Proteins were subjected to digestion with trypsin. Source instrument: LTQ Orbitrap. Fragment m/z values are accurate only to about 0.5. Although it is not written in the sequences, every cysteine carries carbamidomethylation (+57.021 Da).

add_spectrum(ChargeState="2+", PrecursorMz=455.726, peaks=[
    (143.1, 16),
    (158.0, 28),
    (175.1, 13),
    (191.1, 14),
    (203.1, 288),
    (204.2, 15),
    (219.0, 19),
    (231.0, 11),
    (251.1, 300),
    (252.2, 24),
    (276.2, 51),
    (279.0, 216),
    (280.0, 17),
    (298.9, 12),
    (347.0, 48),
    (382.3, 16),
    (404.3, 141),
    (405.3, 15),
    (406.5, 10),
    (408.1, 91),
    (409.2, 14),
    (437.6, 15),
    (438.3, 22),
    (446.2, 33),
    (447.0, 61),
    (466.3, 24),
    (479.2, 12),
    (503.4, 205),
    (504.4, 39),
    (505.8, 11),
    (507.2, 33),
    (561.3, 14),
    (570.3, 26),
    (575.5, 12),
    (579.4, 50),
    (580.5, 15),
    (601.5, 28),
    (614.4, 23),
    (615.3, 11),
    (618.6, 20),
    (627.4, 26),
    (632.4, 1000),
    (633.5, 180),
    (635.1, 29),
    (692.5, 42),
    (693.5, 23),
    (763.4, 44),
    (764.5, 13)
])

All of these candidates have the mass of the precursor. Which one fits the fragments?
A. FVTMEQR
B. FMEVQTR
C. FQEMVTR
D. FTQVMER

(B)
The b and y ions that match come to 4 for A, 12 for B, 6 for C and 3 for D.

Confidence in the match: firm, 99%
Marked peaks:
158.0: y1-NH3
251.1: a2
276.2: y2
279.0: b2
404.3: y3
405.3: y3 13C
408.1: b3
409.2: b3 13C
503.4: y4
504.4: y4 13C
507.2: b4
614.4: y5-H2O
632.4: y5
633.5: y5 13C
635.1: b5
763.4: y6
764.5: y6 13C